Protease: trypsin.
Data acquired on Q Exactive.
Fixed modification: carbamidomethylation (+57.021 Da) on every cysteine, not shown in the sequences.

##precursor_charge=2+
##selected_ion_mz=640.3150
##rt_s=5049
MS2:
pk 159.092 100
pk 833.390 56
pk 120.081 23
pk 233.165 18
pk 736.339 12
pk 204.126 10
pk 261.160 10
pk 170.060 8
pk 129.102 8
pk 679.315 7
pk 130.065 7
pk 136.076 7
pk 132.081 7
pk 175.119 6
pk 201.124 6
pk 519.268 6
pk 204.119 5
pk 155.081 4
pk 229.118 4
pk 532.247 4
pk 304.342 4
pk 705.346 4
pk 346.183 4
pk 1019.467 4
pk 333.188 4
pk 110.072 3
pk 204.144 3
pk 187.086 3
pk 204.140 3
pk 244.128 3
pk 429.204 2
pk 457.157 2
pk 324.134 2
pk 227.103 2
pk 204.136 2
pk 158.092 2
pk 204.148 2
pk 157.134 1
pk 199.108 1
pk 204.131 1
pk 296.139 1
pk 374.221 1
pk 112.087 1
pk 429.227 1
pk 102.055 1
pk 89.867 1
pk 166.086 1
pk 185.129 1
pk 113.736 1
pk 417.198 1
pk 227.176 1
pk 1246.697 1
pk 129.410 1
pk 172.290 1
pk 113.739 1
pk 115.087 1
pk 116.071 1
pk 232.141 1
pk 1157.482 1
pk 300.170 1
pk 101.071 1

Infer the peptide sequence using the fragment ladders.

Precursor: m/z 640.3150; charge: 2+; neutral mass: 1278.615 Da.

Reading the y ions from the C-terminus, with water plus a proton (19.018) as the start:
y1 175.119: +156.101 = R
y2 232.141: +57.022 = G
y3 346.183: +114.042 = N
y? 532.247: +186.064 = a gap that fits W, or A + D, or E + G (order open)
y? 679.315: +147.068 = F
y? 736.339: +57.024 = G
y? 833.390: +97.051 = P
y? 1019.467: +186.077 = W
The whole peptide (MH+) lies 260.16 above the last y ion, matching a gap that fits F + L/I (order open)

The steps fix [260.16 Da]WPGF[186.064 Da]NGR, where a mass stands for residues that they leave open.

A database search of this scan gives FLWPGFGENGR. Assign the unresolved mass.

The gap of 260.16 is FL, calculated 260.152.
The gap of 186.064 is GE, calculated 186.064.
The peptide's calculated mass is 1278.615 Da.

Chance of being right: 99%
Fragment assignments: [(102.06, "Imm-E"), (112.09, "Imm-R-NH3"), (120.08, "Imm-F"), (155.08, "internal-PG"), (158.09, "y1-NH3"), (159.09, "Imm-W"), (175.12, "y1"), (232.14, "y2"), (233.17, "a2"), (261.16, "b2"), (300.17, "internal-LW"), (346.18, "y3"), (417.20, "y8²⁺"), (429.23, "b3-H2O"), (532.25, "y5"), (679.32, "y6"), (736.34, "y7"), (833.39, "y8"), (1019.47, "y9")]